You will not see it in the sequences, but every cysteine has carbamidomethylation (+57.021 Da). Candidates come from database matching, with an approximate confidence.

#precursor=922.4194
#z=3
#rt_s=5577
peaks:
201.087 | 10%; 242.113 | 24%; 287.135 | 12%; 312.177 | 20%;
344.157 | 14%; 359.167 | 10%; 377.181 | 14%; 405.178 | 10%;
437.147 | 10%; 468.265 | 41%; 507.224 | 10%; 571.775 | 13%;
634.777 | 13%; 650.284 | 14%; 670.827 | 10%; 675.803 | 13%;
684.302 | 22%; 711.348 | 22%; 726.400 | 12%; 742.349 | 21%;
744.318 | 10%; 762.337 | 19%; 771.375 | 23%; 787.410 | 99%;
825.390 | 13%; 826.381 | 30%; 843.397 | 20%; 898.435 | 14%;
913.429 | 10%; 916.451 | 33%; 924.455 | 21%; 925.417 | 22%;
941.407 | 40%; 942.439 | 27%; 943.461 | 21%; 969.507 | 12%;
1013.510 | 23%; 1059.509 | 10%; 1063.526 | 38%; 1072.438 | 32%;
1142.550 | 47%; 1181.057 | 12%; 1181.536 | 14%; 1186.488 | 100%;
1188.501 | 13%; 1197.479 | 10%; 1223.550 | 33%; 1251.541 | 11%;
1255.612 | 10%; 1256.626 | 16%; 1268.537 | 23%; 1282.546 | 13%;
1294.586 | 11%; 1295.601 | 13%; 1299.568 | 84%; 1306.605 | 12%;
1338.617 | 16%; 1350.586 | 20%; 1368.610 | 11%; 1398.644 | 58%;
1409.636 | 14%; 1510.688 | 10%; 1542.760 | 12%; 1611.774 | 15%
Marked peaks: 1186.488 is y10, 1299.568 is y11, 1398.644 is y12, 468.265 is y4, 941.407 is y8, 1072.438 is y9, 826.381 is y7, 242.113 is b3, 1268.537 is b11, 711.348 is y6, 1350.586 is b12-17, 312.177 is y2, 762.337 is b7, 1611.774 is y14, 650.284 is y11^2, 377.181 is a4, 344.157 is int TQN, 1282.546 is y11-17, 1181.057 is y20^2, 744.318 is b7-18, 405.178 is b4
Hits:
1. GPSYEDLYTQNVVINMDDQDGVHR - 99%
Mods: none
Chemical formula: C117H177N33O43S
Precursor mass error: -1.3 ppm
Backbone bonds with an ion: 14 of 23
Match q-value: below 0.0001
Further peaks fit a co-eluting peptide: AYHEQLTVAEITNACFEPANQMVK (3+, m/z 922.10): 742.349 is b6, 787.410 is y7, 843.397 is b7, 916.451 is y8, 1013.510 is b9, 1063.526 is y9, 1142.550 is b10, 1223.550 is y10, 1294.586 is y11

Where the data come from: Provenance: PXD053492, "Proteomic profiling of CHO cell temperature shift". Biological source: Cricetulus griseus. The protein sample was treated with trypsin for digestion. Setup: Orbitrap Eclipse, HCD.